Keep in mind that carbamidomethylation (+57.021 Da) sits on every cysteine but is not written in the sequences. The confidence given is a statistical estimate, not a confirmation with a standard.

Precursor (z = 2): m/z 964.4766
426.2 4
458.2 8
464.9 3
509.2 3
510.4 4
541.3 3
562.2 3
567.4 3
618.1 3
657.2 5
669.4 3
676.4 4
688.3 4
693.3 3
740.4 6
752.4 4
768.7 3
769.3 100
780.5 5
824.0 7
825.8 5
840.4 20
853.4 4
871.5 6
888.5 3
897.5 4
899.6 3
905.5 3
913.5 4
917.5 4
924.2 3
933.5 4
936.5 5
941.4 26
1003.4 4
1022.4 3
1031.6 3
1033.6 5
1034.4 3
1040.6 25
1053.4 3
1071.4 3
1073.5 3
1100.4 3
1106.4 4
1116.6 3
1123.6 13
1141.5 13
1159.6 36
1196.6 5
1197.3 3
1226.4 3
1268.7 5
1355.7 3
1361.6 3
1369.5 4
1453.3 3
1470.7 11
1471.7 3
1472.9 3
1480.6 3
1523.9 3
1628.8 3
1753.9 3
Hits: {"DGLTNNCIVTAPE[Methyl]APWR": "35%"}
Neutral mass: 1926.939 Da
Ion assignments:
- y3, 458.2
- y6-NH3, 752.4
- y6, 769.3
- y7, 840.4
- b8, 888.5
- y8, 941.4
- y9, 1040.6
- b10-NH3, 1071.4
- b11-H2O, 1141.5
- b11, 1159.6
- b14, 1470.7
- b14 M+1, 1471.7
- b16, 1753.9

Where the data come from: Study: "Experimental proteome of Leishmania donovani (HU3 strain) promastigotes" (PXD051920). Source organism: Leishmania donovani. Recorded for this sample: strain: HU3; material: promastigote cells; time: mid-logarithmic growth phase; medium: RPMI with 10% fetal bovine serum and hemin. Enzyme used for proteolysis: trypsin. The peptides were measured on LTQ Orbitrap Velos. Fragments were measured at unit resolution, so match them within 0.5 m/z.